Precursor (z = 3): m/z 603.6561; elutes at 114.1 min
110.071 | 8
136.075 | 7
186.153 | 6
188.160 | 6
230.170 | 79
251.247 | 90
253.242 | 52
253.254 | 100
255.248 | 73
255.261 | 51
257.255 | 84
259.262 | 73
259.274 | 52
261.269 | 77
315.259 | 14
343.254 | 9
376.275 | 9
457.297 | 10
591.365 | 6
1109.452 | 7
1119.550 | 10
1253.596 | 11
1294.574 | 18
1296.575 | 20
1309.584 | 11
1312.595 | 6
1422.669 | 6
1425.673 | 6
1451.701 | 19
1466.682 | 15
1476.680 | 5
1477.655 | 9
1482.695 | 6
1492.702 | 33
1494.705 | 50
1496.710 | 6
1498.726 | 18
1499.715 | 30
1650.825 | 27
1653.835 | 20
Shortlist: {"(tmt)-INVYYNEATGGK(tmt) with a sodium ion in place of a proton (+21.982 Da); the site is not settled": 0.35}
Precursor neutral mass: 1807.946 Da
Fragment assignments:
376.28: y1 +K(tmt)
591.37: y4 +TGG
1253.60: y9
343.25: b1 +(tmt)-I
457.30: b2 +N
315.26: a1
136.08: immonium Y
230.17: whole tag

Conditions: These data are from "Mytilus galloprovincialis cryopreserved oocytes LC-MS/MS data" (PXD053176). Source species: Mytilus galloprovincialis. Conditions of this sample: material: oocytes; multiplexed conditions: seawater control, DMSO 1.5 M, ethylene glycol 1.5 M, each cryoprotectant with flash freezing or monitored slow freezing; fraction: 5. Proteins were digested with trypsin. MS instrument: LTQ Orbitrap Elite.